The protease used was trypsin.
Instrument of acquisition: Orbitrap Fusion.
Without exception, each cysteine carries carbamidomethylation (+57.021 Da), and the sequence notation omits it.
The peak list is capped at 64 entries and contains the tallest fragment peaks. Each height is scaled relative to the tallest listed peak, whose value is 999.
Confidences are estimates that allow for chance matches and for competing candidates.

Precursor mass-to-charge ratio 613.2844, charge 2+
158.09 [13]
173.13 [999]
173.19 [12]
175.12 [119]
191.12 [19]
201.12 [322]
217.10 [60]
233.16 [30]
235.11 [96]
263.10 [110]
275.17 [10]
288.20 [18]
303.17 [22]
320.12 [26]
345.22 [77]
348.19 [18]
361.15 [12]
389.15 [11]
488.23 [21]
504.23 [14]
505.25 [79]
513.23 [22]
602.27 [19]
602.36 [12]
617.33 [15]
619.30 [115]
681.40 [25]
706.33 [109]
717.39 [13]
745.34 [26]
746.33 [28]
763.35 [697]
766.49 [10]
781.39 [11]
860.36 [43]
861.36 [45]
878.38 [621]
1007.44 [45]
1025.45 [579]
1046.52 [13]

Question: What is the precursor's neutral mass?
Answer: The value is 1224.554 Da, the product of (m/z − 1.00728) and 2.

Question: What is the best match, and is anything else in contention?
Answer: SLFDGSNCGIR
Est. probability: 99%

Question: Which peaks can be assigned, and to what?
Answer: y1 175.12; y2 288.20; y3 345.22; y4 505.25; y5 619.30; y6 706.33; y7 763.35; y8 878.38; y9 1025.45; y9^2+ 513.23; b2 201.12; b3 348.19; y1-NH3 158.09; y4-NH3 488.23; y5-NH3 602.27; y7-H2O 745.34; y7-NH3 746.33; y8-H2O 860.36; y8-NH3 861.36; y9-H2O 1007.44; y9-H2O^2+ 504.23; a2 173.13; int. FD-CO 235.11; int. FD 263.10; int. FDG 320.12